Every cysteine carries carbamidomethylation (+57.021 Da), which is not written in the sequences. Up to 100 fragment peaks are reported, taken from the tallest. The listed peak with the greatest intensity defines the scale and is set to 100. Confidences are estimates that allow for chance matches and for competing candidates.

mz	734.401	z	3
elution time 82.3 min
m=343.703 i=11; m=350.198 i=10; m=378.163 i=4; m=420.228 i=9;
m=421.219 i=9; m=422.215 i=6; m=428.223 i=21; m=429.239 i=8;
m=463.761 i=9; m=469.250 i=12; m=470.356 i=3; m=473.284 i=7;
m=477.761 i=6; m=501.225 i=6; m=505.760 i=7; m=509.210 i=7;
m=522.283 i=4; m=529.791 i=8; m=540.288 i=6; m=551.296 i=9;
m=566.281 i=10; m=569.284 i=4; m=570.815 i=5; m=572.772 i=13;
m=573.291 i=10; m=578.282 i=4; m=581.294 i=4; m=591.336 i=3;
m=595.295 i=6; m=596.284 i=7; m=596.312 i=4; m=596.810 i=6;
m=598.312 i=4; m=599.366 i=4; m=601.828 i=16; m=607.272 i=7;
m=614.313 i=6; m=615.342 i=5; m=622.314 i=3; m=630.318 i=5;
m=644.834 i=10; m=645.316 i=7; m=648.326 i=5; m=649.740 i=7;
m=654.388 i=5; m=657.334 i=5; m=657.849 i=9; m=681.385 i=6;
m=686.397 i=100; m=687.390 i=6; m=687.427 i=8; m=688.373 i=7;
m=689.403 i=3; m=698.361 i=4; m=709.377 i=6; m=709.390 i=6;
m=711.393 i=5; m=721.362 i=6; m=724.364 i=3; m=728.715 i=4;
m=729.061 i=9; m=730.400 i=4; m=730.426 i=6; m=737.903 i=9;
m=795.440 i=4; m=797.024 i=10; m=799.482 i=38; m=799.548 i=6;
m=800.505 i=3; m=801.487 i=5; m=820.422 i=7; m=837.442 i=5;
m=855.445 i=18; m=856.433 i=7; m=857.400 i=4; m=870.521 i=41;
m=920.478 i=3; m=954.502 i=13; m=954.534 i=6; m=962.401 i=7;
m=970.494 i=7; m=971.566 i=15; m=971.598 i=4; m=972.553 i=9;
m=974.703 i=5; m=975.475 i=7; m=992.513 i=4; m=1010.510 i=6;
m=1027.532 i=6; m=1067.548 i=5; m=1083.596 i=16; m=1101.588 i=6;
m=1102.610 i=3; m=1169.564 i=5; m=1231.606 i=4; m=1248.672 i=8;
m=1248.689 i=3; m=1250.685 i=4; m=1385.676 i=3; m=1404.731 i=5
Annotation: 686.397 is y6; 343.703 is y6^2; 799.482 is y7 +L; 870.521 is y8 +A; 971.566 is y9 +T; 737.903 is y13^2; 501.225 is b4; 614.313 is b5 +L; 855.445 is b7 +IQ; 428.223 is b7^2; 954.502 is b8 +V; 477.761 is b8^2; 1101.588 is b9 +F; 551.296 is b9^2; 954.534 is y9-NH3; 1083.596 is y10-NH3; 615.342 is y11-H2O^2; 709.390 is b6-H2O; 837.442 is b7-H2O; 469.250 is b8-NH3^2; 657.334 is b11-H2O^2; 1385.676 is b12-NH3; 728.715 is prec-NH3^3; 378.163 is int FET
Candidates, best first:
1. EKENLIQVFETALPSLELK (prob. 99%)
Modified residues: none
Chemical formula: C100H165N23O32
Calculated monoisotopic mass: 2200.1991 Da
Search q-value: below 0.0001
Residues the ladder does not order: E1-N4, P14-K19

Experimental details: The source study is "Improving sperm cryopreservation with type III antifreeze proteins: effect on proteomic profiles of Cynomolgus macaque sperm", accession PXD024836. The sample: organism: Macaca fascicularis; material: sperm. The enzyme used for digestion was trypsin. MS instrument: timsTOF Pro.